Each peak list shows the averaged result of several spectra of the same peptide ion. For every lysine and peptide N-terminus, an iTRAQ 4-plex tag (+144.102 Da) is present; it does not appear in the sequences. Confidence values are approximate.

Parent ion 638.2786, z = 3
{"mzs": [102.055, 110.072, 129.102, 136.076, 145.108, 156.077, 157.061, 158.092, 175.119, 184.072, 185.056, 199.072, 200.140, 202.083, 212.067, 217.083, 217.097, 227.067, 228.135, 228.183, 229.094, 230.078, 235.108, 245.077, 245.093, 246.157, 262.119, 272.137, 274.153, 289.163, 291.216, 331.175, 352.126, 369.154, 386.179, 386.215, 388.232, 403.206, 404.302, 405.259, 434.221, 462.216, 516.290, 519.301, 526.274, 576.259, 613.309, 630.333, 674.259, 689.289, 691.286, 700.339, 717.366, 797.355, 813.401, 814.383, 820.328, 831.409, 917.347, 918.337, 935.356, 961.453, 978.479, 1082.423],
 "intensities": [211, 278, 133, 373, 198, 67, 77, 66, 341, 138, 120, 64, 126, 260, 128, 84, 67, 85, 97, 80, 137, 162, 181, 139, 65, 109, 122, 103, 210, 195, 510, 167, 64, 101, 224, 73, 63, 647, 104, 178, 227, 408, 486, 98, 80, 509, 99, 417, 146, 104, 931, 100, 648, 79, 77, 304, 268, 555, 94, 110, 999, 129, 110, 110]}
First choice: EGMNDEDFNSNINNR, near certain
Modified residues: only the fixed ones
Theoretical neutral mass: 1911.8139 Da
Intensity explained: 77%
Bond coverage: 14 of 14
Order not fixed by the main ion series: none
Fragment assignments:
y1 175.12
y2 289.16
y3 403.21
y4 516.29
y5 630.33
y6 717.37
y7 831.41
y8 978.48
b1 274.15
b2 331.18
b3 462.22
b4 576.26
b5 691.29
b6 820.33
b7 935.36
b8 1082.42
y1-17 158.09
y2-17 272.14
y3-17 386.18
y5-17 613.31
y6-17 700.34
y7-18 813.40
y7-17 814.38
y8-17 961.45
b5-17 674.26
b7-18 917.35
b7-17 918.34
a1 246.16
a3 434.22
internal NS-18 184.07
internal NI-28 200.14
internal NS 202.08
internal DE-28 217.08
internal DE-18 227.07
internal NI 228.14
internal NN 229.09
internal ND 230.08
internal DE 245.08
internal FN 262.12
immonium E 102.06
cleaved tag 145.11

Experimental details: Sample from Plasmodium falciparum. Peptides were fragmented with HCD.